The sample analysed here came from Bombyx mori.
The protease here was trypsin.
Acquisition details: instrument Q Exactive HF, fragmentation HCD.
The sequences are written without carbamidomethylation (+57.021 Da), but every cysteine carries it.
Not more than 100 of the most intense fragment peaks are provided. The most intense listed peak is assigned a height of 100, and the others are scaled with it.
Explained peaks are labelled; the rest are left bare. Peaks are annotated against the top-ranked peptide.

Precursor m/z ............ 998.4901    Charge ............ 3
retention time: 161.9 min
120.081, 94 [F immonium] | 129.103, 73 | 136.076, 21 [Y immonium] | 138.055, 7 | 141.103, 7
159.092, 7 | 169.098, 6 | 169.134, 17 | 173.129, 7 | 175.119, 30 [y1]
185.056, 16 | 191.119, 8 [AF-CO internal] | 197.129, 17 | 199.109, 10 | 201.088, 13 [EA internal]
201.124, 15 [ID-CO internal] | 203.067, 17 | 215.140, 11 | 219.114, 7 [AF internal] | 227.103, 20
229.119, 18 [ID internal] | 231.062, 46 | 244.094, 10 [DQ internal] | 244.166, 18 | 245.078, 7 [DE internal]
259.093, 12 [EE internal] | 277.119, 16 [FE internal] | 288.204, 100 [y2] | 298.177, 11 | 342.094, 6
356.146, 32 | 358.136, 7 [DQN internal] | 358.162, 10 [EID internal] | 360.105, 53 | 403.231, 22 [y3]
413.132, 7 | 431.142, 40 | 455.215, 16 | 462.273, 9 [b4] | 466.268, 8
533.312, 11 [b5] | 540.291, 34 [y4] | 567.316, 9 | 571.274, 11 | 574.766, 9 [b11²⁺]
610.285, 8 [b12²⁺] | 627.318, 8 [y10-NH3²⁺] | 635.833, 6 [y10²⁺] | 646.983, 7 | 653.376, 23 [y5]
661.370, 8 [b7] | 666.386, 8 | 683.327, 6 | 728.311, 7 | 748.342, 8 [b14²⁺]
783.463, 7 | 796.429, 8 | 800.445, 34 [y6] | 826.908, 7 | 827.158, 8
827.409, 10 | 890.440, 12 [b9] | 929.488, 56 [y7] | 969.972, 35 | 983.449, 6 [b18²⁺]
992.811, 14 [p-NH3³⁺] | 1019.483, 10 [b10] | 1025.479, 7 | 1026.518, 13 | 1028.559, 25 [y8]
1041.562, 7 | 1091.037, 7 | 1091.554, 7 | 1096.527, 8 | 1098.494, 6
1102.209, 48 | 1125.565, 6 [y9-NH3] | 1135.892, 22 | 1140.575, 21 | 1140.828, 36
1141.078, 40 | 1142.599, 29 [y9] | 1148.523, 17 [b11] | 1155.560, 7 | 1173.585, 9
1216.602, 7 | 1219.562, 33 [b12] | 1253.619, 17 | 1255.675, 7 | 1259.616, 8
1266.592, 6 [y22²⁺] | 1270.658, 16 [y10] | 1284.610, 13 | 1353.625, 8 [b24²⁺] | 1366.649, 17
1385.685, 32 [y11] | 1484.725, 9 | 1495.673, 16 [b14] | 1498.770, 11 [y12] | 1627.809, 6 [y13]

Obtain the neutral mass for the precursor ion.
Take the m/z, subtract 1.00728, multiply what remains by 3, and you get 2992.448 Da.

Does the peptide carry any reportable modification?
No modifications to list.

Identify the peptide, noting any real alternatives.
KYGLAGANDEEAFEIDQNVEFLHDIR (confident, 99%)

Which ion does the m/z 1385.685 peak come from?
The annotation at m/z 1385.685 is y11, which stands for the last 11 residues (DQNVEFLHDIR), charge 1+.

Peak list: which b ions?
b4, b5, b7, b9, b10, b11, b12, b14, b18 and b24.

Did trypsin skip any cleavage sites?
1, on the C-terminal side of K1.